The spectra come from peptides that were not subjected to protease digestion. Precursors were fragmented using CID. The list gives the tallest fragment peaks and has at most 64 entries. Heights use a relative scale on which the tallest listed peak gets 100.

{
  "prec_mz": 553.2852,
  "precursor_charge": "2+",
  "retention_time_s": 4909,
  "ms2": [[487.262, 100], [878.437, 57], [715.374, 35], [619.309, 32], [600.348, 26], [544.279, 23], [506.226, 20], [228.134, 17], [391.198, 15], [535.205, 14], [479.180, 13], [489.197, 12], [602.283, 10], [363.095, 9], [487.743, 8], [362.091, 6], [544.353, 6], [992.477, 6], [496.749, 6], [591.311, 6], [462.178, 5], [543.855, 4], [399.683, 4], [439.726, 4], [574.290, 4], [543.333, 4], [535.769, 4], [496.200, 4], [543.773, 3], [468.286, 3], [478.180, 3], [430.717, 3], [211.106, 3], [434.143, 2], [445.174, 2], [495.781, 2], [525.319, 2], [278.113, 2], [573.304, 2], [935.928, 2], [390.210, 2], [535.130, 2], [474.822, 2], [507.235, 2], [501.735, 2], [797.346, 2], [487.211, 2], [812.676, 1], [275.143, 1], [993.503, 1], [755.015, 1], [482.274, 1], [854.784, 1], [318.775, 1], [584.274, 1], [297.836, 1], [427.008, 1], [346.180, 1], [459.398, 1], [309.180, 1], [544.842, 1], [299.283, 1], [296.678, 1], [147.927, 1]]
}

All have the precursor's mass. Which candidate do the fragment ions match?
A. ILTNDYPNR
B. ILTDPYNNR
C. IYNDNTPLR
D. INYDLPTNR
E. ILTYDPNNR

(D)
Matched fragment ions of the b and y series: 3 for A, 2 for B, 6 for C, 12 for D and 2 for E.

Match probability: 99%
Annotation: {"390.210": "y3", "487.262": "y4", "600.348": "y5", "715.374": "y6", "878.437": "y7", "439.726": "y7²⁺", "992.477": "y8", "496.749": "y8²⁺", "228.134": "b2", "391.198": "b3", "506.226": "b4", "619.309": "b5", "430.717": "y7-H2O²⁺", "487.743": "y8-H2O²⁺", "211.106": "b2-NH3", "489.197": "b4-NH3", "602.283": "b5-NH3", "591.311": "a5", "544.279": "precursor-H2O²⁺", "278.113": "internal NY"}